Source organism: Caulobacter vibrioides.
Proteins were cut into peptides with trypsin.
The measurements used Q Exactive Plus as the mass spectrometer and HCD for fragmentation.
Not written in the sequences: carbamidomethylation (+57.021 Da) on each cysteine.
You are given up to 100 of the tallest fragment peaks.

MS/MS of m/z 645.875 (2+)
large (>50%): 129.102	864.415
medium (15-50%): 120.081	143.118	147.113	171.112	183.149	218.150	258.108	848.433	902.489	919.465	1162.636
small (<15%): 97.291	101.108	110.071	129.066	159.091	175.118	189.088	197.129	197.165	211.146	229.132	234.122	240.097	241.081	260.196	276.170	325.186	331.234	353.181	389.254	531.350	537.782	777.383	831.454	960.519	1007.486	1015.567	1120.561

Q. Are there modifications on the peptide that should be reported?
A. No, none.

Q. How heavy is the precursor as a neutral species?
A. Take the m/z, subtract 1.00728, multiply what remains by 2, and you get 1289.735 Da.

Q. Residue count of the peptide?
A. Residues: 12.

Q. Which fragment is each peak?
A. 147.113 y1, 218.150 y2, 331.234 y3, 531.350 y5, 831.454 y8, 902.489 y9, 1015.567 y10, 1162.636 y11, 276.170 b2, 389.254 b3, 960.519 b9, 129.102 y1-H2O, 101.108 a1, 120.081 imm(F)

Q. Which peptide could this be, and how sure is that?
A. KFIANADSILAK (firm)

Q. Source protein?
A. Aminotransferase (CCNA_01446, A0A0H3C7C8), residues 387 to 398.

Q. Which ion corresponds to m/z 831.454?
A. The signal at m/z 831.454 is annotated y8: the last 8 residues (NADSILAK), charge 1+.

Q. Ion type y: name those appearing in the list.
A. y1, y2, y3, y5, y8, y9, y10 and y11.

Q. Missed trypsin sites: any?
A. It contains 1, located after K1.